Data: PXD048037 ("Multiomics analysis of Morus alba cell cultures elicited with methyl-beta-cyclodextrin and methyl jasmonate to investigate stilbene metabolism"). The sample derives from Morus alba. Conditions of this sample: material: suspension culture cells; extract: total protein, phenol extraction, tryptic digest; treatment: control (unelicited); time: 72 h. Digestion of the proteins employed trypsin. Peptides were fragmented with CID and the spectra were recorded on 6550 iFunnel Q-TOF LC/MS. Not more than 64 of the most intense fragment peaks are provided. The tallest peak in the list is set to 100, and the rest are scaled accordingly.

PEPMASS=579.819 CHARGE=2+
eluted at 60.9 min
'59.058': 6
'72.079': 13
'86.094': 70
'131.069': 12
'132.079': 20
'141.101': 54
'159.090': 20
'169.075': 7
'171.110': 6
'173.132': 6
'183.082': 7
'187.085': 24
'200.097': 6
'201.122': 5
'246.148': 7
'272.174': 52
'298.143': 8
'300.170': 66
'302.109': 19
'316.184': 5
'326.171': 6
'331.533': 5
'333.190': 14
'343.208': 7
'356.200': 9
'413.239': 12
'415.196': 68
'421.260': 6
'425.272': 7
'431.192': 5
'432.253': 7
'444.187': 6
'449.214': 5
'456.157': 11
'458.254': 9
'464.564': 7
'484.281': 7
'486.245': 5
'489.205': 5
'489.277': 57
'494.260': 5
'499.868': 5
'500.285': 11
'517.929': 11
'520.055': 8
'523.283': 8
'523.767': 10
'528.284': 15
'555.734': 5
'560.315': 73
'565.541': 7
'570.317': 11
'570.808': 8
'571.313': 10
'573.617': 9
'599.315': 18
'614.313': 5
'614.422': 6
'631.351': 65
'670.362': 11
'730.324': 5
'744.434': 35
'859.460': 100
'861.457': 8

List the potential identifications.
LWDLAAGVSAR
Reliability: 0.99
Alternative assignments: n/a

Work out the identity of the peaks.
- imm. V, 72.079
- imm. L/I, 86.094
- imm. W, 159.090
- a2, 272.174
- b2, 300.170
- y7++, 316.184
- y3, 333.190
- b3, 415.196
- y4, 432.253
- y5, 489.277
- a4, 500.285
- y10++, 523.283
- b4, 528.284
- y6, 560.315
- prec-H2O++, 570.808
- prec-NH3++, 571.313
- b5, 599.315
- y7, 631.351
- b6, 670.362
- y8, 744.434
- y9, 859.460